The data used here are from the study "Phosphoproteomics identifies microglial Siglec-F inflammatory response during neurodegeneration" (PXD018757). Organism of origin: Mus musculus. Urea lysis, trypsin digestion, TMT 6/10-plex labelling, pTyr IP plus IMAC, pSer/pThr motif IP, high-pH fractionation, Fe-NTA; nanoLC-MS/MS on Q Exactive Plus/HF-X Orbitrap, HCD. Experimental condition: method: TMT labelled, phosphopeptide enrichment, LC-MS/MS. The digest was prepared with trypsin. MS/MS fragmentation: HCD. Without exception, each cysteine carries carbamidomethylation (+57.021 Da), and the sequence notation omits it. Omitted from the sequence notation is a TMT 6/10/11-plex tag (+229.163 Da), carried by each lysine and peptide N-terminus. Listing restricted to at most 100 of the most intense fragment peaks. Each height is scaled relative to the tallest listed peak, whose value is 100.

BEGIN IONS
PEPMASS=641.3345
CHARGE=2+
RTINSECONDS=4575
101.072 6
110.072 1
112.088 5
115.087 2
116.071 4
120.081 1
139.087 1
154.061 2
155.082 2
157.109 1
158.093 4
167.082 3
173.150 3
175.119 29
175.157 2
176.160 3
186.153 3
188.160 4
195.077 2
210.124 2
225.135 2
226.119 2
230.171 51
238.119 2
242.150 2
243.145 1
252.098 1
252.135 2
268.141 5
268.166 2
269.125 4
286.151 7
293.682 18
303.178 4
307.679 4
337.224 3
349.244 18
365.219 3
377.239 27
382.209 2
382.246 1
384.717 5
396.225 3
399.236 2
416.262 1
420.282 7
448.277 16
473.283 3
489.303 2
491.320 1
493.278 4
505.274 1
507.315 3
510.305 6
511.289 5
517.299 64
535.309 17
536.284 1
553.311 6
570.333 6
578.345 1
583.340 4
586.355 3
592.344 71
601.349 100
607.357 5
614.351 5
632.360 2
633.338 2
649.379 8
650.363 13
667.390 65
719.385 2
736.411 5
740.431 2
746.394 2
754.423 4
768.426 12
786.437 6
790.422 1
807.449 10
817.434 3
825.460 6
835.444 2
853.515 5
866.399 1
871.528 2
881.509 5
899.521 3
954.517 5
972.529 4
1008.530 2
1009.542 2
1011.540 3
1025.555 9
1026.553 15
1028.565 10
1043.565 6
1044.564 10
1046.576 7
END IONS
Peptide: FAS[Phospho]PPGLQR - firm, 99%
Molecular formula: C52[13C]4H90N14[15N]O17P
Calculated monoisotopic mass: 1280.6481 Da
Precursor error: +4.9 ppm
Taxon: Mus musculus
Observed mass: 1280.654 Da
Peak labels:
| m/z | ion |
|---|---|
| 175.119 | y1+ |
| 303.178 | y2+ |
| 416.262 | y3+ |
| 473.283 | y4+ |
| 570.333 | y5+ |
| 667.390 | y6+ |
| 377.239 | b1+ |
| 448.277 | b2+ |
| 866.399 | b6+ |
| 157.109 | y1-H2O+ |
| 158.093 | y1-NH3+ |
| 286.151 | y2-NH3+ |
| 399.236 | y3-NH3+ |
| 553.311 | y5-NH3+ |
| 650.363 | y6-NH3+ |
| 736.411 | y7-H3PO4+ |
| 807.449 | y8-H3PO4+ |
| 517.299 | b3-H3PO4+ |
| 614.351 | b4-H3PO4+ |
| 768.426 | b6-H3PO4+ |
| 881.509 | b7-H3PO4+ |
| 349.244 | a1+ |
| 420.282 | a2+ |
| 592.344 | precursor-H3PO4++ |
| 155.082 | internal-PG |
| 242.150 | internal-LQ |
| 252.135 | internal-PPG |
| 268.166 | internal-PGL |
| 365.219 | internal-PPGL |
| 396.225 | internal-PGLQ |
| 493.278 | internal-PPGLQ |
| 101.072 | imm. Q |
| 112.088 | imm. R-NH3 |
| 120.081 | imm. F |
| 230.171 | intact tag |